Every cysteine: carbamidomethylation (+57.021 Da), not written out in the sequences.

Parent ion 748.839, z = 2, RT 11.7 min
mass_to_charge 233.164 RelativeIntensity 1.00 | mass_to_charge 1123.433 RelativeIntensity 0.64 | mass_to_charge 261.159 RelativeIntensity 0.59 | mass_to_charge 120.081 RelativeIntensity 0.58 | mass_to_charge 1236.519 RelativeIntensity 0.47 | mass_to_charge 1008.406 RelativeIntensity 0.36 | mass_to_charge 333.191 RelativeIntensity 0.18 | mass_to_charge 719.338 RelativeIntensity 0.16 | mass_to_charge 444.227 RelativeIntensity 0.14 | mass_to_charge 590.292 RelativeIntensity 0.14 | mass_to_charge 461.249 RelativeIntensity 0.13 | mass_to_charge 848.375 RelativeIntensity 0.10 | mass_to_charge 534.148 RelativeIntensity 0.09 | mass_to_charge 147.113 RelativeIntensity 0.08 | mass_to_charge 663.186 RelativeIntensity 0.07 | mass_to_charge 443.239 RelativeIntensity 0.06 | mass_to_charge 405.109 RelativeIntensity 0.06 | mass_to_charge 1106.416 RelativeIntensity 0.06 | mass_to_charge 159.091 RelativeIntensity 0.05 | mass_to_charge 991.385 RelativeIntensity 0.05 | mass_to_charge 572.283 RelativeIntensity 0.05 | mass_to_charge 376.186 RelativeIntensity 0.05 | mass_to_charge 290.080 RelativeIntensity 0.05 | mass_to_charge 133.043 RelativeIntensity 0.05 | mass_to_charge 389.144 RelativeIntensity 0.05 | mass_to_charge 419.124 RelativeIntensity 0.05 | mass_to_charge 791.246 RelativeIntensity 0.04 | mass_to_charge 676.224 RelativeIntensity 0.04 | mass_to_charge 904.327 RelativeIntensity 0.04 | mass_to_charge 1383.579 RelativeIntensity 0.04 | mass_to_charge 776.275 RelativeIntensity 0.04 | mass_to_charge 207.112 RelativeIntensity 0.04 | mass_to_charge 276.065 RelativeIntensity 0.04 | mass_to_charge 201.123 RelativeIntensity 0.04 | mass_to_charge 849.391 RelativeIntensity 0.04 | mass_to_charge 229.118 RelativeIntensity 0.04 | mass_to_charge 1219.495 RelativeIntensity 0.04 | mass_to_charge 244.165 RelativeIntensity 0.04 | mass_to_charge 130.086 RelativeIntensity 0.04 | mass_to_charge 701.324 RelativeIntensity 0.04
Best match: LFLDCEEEQWK
P(correct): 99%
Modifications: only the fixed ones | Elemental formula: C67H97N15O22S | Calculated monoisotopic mass: 1495.6653 Da | Matched intensity: 93% | Precursor neutral mass: 1495.663 Da | Order taken from the database: none
Assignments: 120.081 = imm. F | 130.086 = y1-NH3 | 133.043 = imm. C(cam) | 147.113 = y1 | 159.091 = imm. W | 201.123 = int LD-CO | 229.118 = int LD | 233.164 = a2 | 261.159 = b2 | 276.065 = int DC | 290.080 = int CE | 333.191 = y2 | 376.186 = int FLD | 405.109 = int DCE | 419.124 = int CEE | 443.239 = y3-H2O | 444.227 = y3-NH3 | 461.249 = y3 | 534.148 = int DCEE | 572.283 = y4-H2O | 590.292 = y4 | 701.324 = y5-H2O | 719.338 = y5 | 848.375 = y6 | 991.385 = y7-NH3 | 1008.406 = y7 | 1106.416 = y8-NH3 | 1123.433 = y8 | 1219.495 = y9-NH3 | 1236.519 = y9 | 1383.579 = y10

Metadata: The digesting enzyme was trypsin. Which instrument? Orbitrap Fusion Lumos.